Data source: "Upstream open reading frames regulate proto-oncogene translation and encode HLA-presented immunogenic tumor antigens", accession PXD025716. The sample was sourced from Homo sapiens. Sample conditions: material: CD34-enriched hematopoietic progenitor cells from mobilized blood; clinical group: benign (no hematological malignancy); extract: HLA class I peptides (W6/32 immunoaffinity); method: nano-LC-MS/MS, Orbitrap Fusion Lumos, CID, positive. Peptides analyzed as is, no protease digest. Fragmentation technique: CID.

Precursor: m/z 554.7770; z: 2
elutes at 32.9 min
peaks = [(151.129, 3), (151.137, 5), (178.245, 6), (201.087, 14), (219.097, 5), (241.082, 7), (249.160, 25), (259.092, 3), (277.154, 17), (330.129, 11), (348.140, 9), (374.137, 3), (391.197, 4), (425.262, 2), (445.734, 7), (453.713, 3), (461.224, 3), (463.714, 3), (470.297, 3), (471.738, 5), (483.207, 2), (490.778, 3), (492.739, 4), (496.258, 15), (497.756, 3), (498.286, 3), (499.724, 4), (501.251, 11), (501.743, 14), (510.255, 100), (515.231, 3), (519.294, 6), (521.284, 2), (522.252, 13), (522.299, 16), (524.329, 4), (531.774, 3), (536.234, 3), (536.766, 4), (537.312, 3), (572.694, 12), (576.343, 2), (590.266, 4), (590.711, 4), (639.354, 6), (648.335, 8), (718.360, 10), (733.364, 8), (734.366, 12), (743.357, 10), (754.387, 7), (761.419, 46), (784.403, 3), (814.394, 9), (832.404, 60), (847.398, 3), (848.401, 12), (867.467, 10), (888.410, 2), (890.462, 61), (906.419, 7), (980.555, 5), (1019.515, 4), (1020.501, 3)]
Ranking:
1. YLNKEIEEA (confidence 0.99)
PTMs: none
Formula: C49H77N11O18
Backbone bonds with an ion: 7 of 8
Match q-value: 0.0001
From protein: RNA polymerase II subunit A C-terminal domain phosphatase (CTDP1, Q9Y5B0)
Protein's organism: Homo sapiens
Observed mass: 1107.539 Da
Order taken from the database: Y1-L2
Assigned peaks:
- y2-H2O, 201.09
- y2, 219.10
- int EE-H2O, 241.08
- a2, 249.16
- int EE, 259.09
- b2, 277.15
- y3-H2O, 330.13
- y3, 348.14
- b3, 391.20
- b7(2+), 445.73
- y4, 461.22
- b8-H2O(2+), 501.25
- b8-NH3(2+), 501.74
- b8(2+), 510.26
- b4, 519.29
- y5, 590.27
- b5, 648.34
- y6, 718.36
- b6, 761.42
- y7-H2O, 814.39
- y7, 832.40
- b7, 890.46